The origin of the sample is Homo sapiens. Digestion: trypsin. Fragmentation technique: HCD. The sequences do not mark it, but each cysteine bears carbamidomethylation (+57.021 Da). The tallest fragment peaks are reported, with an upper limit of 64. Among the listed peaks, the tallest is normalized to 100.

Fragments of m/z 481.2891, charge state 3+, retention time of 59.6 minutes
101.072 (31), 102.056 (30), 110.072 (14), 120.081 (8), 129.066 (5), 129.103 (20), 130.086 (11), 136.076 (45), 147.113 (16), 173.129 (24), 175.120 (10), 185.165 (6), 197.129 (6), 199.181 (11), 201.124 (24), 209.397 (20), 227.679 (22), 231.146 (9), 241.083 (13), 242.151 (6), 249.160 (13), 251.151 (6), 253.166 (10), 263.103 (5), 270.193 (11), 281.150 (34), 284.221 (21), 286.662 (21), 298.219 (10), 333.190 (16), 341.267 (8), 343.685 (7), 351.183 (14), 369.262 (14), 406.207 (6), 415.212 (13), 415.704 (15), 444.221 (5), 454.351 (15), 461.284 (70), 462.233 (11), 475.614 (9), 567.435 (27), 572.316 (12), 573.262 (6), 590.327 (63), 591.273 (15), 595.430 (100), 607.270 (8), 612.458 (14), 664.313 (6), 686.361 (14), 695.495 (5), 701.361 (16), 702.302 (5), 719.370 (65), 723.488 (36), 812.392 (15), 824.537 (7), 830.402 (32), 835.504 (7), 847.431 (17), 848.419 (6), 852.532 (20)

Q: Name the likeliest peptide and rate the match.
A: LRVLLQEEGTRK (0.99)

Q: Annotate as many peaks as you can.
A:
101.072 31 imm. Q
102.056 30 imm. E
110.072 14 ?
120.081 8 ?
129.066 5 ?
129.103 20 y1-18
130.086 11 y1-17
136.076 45 ?
147.113 16 y1
173.129 24 ?
175.120 10 ?
185.165 6 ?
197.129 6 ?
199.181 11 ?
201.124 24 ?
209.397 20 ?
227.679 22 ?
231.146 9 y4^2+
241.083 13 ?
242.151 6 internal-LQ
249.160 13 ?
251.151 6 ?
253.166 10 b2-17
263.103 5 ?
270.193 11 b2
281.150 34 ?
284.221 21 ?
286.662 21 y5-18^2+
298.219 10 b5^2+
333.190 16 ?
341.267 8 a3
343.685 7 ?
351.183 14 y6-18^2+
369.262 14 b3
406.207 6 ?
415.212 13 y7-18^2+
415.704 15 y7-17^2+
444.221 5 internal-EGTR
454.351 15 ?
461.284 70 y4
462.233 11 ?
475.614 9 parent-17^3+
567.435 27 a5
572.316 12 y5-18
573.262 6 ?
590.327 63 y5
591.273 15 ?
595.430 100 b5
607.270 8 ?
612.458 14 ?
664.313 6 ?
686.361 14 ?
695.495 5 a6
701.361 16 y6-18
702.302 5 ?
719.370 65 y6
723.488 36 b6
812.392 15 ?
824.537 7 a7
830.402 32 y7-17
835.504 7 b7-17
847.431 17 y7
848.419 6 ?
852.532 20 b7

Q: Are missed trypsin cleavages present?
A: missed=2; after R2 and R11.